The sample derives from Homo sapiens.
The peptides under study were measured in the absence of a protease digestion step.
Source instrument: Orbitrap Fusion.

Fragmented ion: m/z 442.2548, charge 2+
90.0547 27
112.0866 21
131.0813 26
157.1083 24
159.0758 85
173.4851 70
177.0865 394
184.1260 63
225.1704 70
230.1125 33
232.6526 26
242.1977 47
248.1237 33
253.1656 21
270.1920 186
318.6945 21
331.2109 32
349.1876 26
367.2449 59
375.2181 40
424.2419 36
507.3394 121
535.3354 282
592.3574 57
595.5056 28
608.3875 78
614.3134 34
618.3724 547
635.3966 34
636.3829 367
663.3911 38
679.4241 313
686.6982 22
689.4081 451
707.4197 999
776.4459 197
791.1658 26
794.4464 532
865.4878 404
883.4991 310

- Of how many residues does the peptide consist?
  Peptide length = 9 residues.

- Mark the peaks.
  y1 = 90.05, y2 = 177.09, y3 = 248.12, y7 = 614.31, b2 = 270.19, b3 = 367.24, b4++ = 232.65, b5 = 535.34, b6 = 636.38, b6++ = 318.69, b7 = 707.42, b8 = 794.45, y2-H2O = 159.08, y3-H2O = 230.11, b2-NH3 = 253.17, b6-H2O = 618.37, b7-H2O = 689.41, b8-H2O = 776.45, a2 = 242.20, a5 = 507.34, a6 = 608.39, a7 = 679.42, precursor = 883.50, R-NH3 immonium = 112.09

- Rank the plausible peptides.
  RLPPATASA, very strong, 99%

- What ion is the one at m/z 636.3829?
  The annotation at m/z 636.3829 is b6, which stands for the first 6 residues (RLPPAT), charge 1+.

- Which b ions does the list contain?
  b2, b3, b4, b5, b6, b7 and b8.

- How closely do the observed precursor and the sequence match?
  The error is +3.1 ppm, given a calculated m/z of 442.2534.

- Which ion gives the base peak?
  m/z 707.4197 is due to b7, that is, the first 7 residues (RLPPATA), charge 1+.